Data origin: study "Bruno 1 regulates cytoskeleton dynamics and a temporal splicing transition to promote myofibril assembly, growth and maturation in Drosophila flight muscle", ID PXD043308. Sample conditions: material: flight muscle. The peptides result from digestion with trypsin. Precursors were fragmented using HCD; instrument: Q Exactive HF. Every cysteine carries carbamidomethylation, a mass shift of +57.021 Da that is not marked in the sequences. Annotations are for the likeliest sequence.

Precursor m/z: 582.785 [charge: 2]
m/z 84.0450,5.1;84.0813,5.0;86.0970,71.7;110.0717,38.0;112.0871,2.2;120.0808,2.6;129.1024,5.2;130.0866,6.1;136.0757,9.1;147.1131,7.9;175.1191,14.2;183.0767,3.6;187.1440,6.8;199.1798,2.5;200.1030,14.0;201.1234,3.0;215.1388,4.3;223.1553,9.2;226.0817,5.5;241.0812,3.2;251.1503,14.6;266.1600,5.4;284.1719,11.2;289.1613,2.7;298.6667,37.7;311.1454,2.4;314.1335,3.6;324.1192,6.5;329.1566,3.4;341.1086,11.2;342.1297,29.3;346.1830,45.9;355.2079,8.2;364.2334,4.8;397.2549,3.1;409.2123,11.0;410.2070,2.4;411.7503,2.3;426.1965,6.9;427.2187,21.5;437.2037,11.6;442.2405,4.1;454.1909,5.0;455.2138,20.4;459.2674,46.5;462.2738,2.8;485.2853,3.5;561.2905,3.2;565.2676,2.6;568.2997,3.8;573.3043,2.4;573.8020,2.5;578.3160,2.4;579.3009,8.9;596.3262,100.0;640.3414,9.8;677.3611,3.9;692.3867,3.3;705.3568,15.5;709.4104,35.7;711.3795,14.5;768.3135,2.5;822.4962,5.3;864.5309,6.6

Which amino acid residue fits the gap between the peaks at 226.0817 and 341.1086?
The spacing comes out at 115.0269. That corresponds to aspartate (D), residue mass 115.0269.

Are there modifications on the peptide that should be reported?
Yes, cyclisation to pyroglutamate on the N-terminus.

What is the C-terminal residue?
Lysine, symbol K.

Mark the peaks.
- 147.11: y1+
- 284.17: y2+
- 397.25: y3+
- 640.34: y5+
- 711.38: y6+
- 226.08: b2+
- 341.11: b3+
- 454.19: b4+
- 768.31: b7+
- 129.10: y1-H2O+
- 130.09: y1-NH3+
- 266.16: y2-H2O+
- 84.05: a1+
- 426.20: a4+
- 84.08: imm(K-NH3)
- 86.10: imm(L/I)
- 110.07: imm(H)

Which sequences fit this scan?
(pyro)-QNDLANEIHK (99%)